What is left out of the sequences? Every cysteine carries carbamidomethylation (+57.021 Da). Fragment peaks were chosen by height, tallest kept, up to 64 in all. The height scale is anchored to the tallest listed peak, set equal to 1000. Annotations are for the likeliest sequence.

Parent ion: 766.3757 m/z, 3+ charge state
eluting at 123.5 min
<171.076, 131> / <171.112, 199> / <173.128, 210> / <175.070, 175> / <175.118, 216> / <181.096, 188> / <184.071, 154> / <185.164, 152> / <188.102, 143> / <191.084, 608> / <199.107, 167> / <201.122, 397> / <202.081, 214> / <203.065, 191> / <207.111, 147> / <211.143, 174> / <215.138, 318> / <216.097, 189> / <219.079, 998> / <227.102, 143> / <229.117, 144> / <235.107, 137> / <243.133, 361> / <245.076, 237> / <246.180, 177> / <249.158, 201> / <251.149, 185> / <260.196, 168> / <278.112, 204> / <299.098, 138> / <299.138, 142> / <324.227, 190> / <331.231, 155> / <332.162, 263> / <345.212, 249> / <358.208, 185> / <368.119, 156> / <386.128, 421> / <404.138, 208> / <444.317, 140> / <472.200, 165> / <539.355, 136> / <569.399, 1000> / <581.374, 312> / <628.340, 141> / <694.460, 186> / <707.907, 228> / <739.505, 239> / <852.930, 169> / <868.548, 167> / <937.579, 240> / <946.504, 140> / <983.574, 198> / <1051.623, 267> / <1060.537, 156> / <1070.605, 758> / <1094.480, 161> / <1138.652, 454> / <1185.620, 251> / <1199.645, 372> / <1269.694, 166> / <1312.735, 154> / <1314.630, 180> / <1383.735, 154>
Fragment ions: y2 +LK at 260.196, y3 +A at 331.231, y4 +L at 444.317, y5 +H at 581.374, y6 +I at 694.460, y9 +GSV at 937.579, y10 +N at 1051.623, y11 +S at 1138.652, y12 +M at 1269.694, y13 +N at 1383.735, b2 +DS at 203.065, b4 +NS at 404.138, b3-H2O at 299.098, b4-H2O at 386.128, a2 at 175.070
Ranking:
  DSNSLAYYNMSNGSVIHLALK	99%
Elemental formula: C100H157N27O33S | Calculated mass: 2296.1158 Da | Bond coverage: 12 of 20 | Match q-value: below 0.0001 | From protein: Splicing factor 3A subunit 1 (SF3A1, A0A671UT06) | Protein's organism: Sparus aurata | Observed mass: 2296.105 Da | Order taken from the database: D1-S2, N3-S4, L5-Y8, G13-V15, L20-K21

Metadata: The biological material was derived from Sparus aurata. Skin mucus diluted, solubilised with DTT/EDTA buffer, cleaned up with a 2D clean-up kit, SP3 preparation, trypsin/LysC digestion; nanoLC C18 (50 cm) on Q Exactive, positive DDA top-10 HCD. The enzyme used for digestion was trypsin. Spectra from Q Exactive.